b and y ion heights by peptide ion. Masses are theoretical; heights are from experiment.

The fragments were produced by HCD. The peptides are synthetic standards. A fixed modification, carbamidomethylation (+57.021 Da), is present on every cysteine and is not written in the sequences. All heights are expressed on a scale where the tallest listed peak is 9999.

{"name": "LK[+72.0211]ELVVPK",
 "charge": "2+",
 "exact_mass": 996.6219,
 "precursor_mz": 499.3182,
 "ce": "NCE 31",
 "MZ": [147.113,244.166,314.207,343.234,426.265,442.302,442.776,443.250,555.386,556.334,655.403,684.429,754.471,884.545],
 "y": [1435,9999,1922,1307,46,354,450,2512,768,1340,908,3139,103,1539],
 "ion": ["y1","y2","b2","y3","b7++","y4","y7++","b3","y5","b4","b5","y6","b6","y7"]}

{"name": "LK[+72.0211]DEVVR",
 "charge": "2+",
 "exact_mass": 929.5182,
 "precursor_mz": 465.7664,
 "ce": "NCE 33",
 "MZ": [175.119,274.187,314.207,373.256,409.224,429.234,502.298,558.277,617.325,657.345,817.441],
 "y": [1878,504,757,990,707,268,2556,83,9999,35,5634],
 "ion": ["y1","y2","b2","y3","y6++","b3","y4","b4","y5","b5","y6"]}

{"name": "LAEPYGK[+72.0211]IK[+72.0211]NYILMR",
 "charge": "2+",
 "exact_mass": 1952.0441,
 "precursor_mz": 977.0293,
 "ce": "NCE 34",
 "MZ": [175.119,185.128,306.159,314.171,411.224,419.243,532.328,574.287,695.391,809.434,820.447,944.509,1009.550,1122.634,1322.750,1379.771,1542.835,1639.888,1768.930],
 "y": [3669,4665,2008,851,421,4047,1789,226,1802,4902,2147,182,9999,8876,2351,8778,2447,4563,165],
 "ion": ["y1","b2","y2","b3","b4","y3","y4","b5","y5","y6","y12++","b8","y7","y8","y9","y10","y11","y12","y13"]}

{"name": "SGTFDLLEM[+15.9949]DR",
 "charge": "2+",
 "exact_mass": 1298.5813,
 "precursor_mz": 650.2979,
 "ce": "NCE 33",
 "MZ": [145.061,175.119,246.108,290.146,437.181,508.204,527.747,566.224,621.288,679.308,792.392,907.419,1054.487,1155.535],
 "y": [1792,6381,3818,978,2617,978,4799,8754,751,9999,6342,9564,7114,504],
 "ion": ["b2","y1","b3","y2","y3","b5","y8++","y4","b6","y5","y6","y7","y8","y9"]}

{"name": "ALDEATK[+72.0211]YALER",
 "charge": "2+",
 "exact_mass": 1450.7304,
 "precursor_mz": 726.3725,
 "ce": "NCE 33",
 "MZ": [175.119,185.128,300.155,304.162,401.203,417.246,426.235,429.198,476.759,488.283,500.235,512.277,518.253,601.283,634.312,651.346,801.399,851.462,952.510,964.462,1023.547,1035.499,1152.589,1267.616],
 "y": [2403,3205,3103,1459,658,2156,214,976,383,3628,303,182,75,162,261,6952,179,5039,9999,202,7260,85,3564,8241],
 "ion": ["y1","b2","b3","y2","b7++","y3","y6++","b4","y7++","y4","b5","y8++","b9++","b6","y10++","y5","b7","y6","y7","b8","y8","b9","y9","y10"]}

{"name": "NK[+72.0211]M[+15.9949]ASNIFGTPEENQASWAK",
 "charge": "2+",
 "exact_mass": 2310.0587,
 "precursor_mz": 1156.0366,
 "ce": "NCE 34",
 "MZ": [147.113,218.150,315.166,404.229,462.202,491.261,533.239,562.298,620.271,804.400,847.398,933.442,1159.538,1260.585,1317.607,1464.675],
 "y": [1843,1885,9999,1409,3506,2868,2566,2168,782,1542,957,923,5634,868,2107,2120],
 "ion": ["y1","y2","b2","y3","b3","y4","b4","y5","b5","y7","b7","y8","y10","y11","y12","y13"]}

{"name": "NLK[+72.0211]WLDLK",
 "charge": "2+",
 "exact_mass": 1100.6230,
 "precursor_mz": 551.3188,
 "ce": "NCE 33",
 "MZ": [147.113,228.134,260.197,375.224,428.250,437.755,488.308,494.297,614.330,674.387,874.503,987.587],
 "y": [3376,1918,7114,3488,4587,430,3125,437,452,8349,9999,622],
 "ion": ["y1","b2","y2","y3","b3","y6++","y4","y7++","b4","y5","y6","y7"]}

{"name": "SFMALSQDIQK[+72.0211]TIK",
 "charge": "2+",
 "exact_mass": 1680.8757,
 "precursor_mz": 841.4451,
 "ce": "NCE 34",
 "MZ": [147.113,235.108,260.197,361.245,366.148,437.185,550.269,561.361,689.419,802.503,880.387,917.530,1045.589,1132.621,1245.705,1316.742,1447.782],
 "y": [2436,7919,928,1437,6713,3423,580,2737,2434,2180,306,3855,2272,9999,3581,2312,700],
 "ion": ["y1","b2","y2","y3","b3","b4","b5","y4","y5","y6","b8","y7","y8","y9","y10","y11","y12"]}

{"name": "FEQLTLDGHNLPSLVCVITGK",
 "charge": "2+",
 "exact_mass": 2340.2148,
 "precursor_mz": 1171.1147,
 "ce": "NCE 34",
 "MZ": [147.113,204.134,277.118,305.182,405.177,418.266,517.334,619.309,677.365,805.422,1041.500,1073.602,1155.543,1186.686,1268.627,1664.864],
 "y": [7509,4209,3593,9999,5834,2624,2263,1595,2949,2101,1731,7402,3693,1676,5258,1866],
 "ion": ["y1","y2","b2","y3","b3","y4","y5","b5","y6","y15++","b9","y10","b10","y11","b11","b15"]}